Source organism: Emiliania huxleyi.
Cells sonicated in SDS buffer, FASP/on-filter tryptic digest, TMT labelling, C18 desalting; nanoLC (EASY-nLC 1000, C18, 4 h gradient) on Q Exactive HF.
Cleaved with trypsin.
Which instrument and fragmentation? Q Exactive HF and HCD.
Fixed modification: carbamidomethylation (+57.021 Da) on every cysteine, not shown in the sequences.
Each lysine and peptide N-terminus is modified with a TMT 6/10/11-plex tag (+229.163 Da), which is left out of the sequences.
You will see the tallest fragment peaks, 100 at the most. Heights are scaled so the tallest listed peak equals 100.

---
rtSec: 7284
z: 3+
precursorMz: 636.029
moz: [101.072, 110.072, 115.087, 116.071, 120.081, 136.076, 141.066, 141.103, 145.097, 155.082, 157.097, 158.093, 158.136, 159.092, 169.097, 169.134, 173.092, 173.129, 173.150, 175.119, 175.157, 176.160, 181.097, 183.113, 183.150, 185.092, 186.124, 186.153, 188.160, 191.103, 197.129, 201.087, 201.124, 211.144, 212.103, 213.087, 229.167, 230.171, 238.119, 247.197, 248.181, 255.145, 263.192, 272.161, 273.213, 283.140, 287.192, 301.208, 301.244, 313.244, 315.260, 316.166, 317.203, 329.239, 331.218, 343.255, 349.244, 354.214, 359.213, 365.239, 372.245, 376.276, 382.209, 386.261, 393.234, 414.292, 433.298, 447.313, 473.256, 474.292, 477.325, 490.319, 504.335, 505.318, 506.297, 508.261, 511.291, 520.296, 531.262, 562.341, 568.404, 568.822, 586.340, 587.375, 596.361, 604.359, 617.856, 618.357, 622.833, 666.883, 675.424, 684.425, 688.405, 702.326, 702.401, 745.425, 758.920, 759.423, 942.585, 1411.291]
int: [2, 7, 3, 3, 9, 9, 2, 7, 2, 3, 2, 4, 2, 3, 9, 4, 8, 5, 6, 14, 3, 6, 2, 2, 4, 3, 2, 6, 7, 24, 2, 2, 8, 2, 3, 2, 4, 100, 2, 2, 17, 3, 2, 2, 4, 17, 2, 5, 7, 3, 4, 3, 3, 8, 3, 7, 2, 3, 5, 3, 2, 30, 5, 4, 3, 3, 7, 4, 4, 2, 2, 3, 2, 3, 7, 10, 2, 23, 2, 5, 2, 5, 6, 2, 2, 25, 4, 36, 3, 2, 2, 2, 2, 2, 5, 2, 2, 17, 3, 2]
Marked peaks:
* 191.103 = y2
* 393.234 = b1
* 508.261 = b2
* 520.296 = b5++
* 568.822 = b6++
* 618.357 = b7++
* 666.883 = b8++
* 702.401 = b9++
* 759.423 = b10++
* 173.092 = y2-H2O
* 272.161 = y3-H2O
* 511.291 = b5-H2O++
* 365.239 = a1
* 283.140 = internal-PAN
* 382.209 = internal-VPAN
* 136.076 = imm Y
* 230.171 = tag ion
Hits: {"YDSSKPVPANVVTA": "99%"}
Modifications: only the fixed ones
Formula: C80[13C]8H142N18[15N]2O26
Calculated mass: 1905.0613 Da
Share of listed intensity explained: 42%
Protein's organism: Emiliania huxleyi
Measured neutral mass: 1905.065 Da
Specificity: one end was not made by the enzyme